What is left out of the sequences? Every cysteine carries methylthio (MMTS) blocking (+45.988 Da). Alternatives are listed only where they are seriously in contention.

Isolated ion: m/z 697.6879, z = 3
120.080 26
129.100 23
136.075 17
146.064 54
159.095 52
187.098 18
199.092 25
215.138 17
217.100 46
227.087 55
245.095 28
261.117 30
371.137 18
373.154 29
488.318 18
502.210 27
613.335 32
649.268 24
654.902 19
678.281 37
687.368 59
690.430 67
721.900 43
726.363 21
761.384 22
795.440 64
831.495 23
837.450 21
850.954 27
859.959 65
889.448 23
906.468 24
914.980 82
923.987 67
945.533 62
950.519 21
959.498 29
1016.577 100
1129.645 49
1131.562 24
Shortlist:
* (+42.01)-MAQEFANQLANTEIVNKK (more likely than not)
Annotated peaks: 1016.577 y(9), 914.980 y(16)-H2O++, 923.987 y(16)++, 859.959 y(15)++, 795.440 y(14)++, 945.533 y(8), 227.087 b(2)-H2O, 146.064 a(1), 1129.645 y(10), 217.100 a(2), 721.900 y(13)++, 959.498 y(17)++, 373.154 b(3), 245.095 b(2), 850.954 y(15)-H2O++, 120.080 immonium F, 649.268 b(5), 831.495 y(7), 488.318 y(4)

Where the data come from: The proteins had been digested by trypsin. The data come from LTQ Orbitrap Elite.